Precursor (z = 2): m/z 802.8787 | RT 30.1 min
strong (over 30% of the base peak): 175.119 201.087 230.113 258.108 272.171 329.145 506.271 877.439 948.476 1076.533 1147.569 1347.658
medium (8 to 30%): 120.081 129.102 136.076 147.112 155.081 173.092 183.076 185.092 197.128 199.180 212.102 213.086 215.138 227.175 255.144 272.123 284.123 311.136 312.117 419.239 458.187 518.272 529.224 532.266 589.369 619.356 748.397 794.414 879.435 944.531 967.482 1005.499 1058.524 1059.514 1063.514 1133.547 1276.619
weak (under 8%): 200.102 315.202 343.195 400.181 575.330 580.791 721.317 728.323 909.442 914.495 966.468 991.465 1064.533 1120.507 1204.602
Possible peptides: {"(+57.02)-AEAEAQAEELSFPR": "more likely than not"}
Neutral mass: 1603.743 Da
Marked peaks: 120.081: F immonium, 173.092: internal-EA-CO, 175.119: y1, 183.076: internal-EA-H2O, 200.102: internal-AQ, 201.087: internal-EA, 230.113: a2, 255.144: y2-NH3, 258.108: b2, 272.123: internal-AEA, 272.171: y2, 311.136: b3-H2O, 329.145: b3, 400.181: internal-AEAQ, 419.239: y3, 458.187: b4, 506.271: y4, 529.224: b5, 619.356: y5, 728.323: b7, 748.397: y6, 877.439: y7, 948.476: y8, 1058.524: y9-H2O, 1059.514: y9-NH3, 1076.533: y9, 1147.569: y10, 1276.619: y11, 1347.658: y12

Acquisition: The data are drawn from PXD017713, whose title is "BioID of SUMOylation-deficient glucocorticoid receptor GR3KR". The sample derives from Homo sapiens. Sample details: strain: Flp-In 293 T-REx; material: cells; genotype: BirA*-GR3KR SUMOylation-deficient glucocorticoid receptor (K277,293,703R), tetracycline-inducible; treatment: dexamethasone; time: 6 h; extract: Strep-Tactin biotin pull-down. enzyme=trypsin. Which instrument and fragmentation? LTQ Orbitrap Elite and HCD.